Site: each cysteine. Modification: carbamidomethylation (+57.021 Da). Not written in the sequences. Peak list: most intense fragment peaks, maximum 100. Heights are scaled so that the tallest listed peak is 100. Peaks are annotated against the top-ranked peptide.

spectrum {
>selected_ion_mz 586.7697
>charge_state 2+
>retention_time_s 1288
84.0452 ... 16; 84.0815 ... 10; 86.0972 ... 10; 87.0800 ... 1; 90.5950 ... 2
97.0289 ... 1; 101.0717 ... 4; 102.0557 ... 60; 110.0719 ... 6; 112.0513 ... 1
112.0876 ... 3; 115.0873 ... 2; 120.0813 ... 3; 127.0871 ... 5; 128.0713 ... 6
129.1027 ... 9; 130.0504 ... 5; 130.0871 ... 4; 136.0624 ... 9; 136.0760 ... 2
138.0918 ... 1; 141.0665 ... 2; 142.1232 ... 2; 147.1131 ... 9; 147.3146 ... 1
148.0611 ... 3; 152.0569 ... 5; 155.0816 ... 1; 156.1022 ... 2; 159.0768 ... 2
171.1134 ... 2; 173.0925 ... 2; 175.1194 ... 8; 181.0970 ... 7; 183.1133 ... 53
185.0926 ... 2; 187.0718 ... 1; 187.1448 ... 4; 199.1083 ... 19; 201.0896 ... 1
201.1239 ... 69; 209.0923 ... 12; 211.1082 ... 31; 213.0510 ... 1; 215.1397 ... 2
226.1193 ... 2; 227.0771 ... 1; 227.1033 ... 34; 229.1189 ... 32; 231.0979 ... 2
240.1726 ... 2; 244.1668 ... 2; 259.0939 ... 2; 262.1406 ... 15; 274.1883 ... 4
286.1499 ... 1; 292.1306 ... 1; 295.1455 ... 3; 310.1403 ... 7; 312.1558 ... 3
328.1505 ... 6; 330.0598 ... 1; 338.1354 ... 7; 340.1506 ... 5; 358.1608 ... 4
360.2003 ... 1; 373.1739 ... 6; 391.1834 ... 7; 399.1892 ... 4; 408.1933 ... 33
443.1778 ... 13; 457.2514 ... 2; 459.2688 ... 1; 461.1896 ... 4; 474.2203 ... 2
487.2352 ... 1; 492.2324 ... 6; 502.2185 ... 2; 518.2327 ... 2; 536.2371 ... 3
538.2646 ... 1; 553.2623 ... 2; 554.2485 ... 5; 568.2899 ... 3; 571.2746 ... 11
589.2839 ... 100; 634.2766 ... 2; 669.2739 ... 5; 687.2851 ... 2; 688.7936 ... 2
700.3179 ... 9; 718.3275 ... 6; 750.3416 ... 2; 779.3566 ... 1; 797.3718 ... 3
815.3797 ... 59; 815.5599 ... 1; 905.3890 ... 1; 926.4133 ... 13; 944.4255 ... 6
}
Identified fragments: y1 147.1131 | y2 262.1406 | y3 391.1834 | y4 492.2324 | y5 589.2839 | y5++ 295.1455 | y6 718.3275 | y7 815.3797 | y7++ 408.1933 | y8 944.4255 | b2 229.1189 | b3 358.1608 | y1-H2O 129.1027 | y1-NH3 130.0871 | y3-H2O 373.1739 | y4-H2O 474.2203 | y5-H2O 571.2746 | y6-H2O 700.3179 | y7-H2O 797.3718 | y7-H2O++ 399.1892 | y8-H2O 926.4133 | b2-H2O 211.1082 | b3-H2O 340.1506 | a1 102.0557 | a2 201.1239 | internal PT-CO 171.1134 | internal PT-H2O 181.0970 | internal PT 199.1083 | internal EP-H2O 209.0923 | internal EP 227.1033 | internal TE 231.0979 | internal EPT-H2O 310.1403 | internal EPT 328.1505 | internal PTED 443.1778 | internal PEPTE 554.2485 | internal PEPTED 669.2739 | immonium E-H2O 84.0452 | immonium K-NH3 84.0815
First choice: EVEPEPTEDK
P(correct): 0.99
Modified residues: none
Molecular formula: C49H77N11O22
Calculated monoisotopic mass: 1171.5245 Da
Mass error: +0.3 ppm
Matched intensity: 75%
Protein match: Eukaryotic translation initiation factor 2 subunit 2 (EIF2S2, P20042)

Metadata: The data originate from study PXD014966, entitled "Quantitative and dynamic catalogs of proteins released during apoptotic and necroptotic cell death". The sample analysed here came from Homo sapiens. Proteins were digested with trypsin. The fragments were produced by HCD.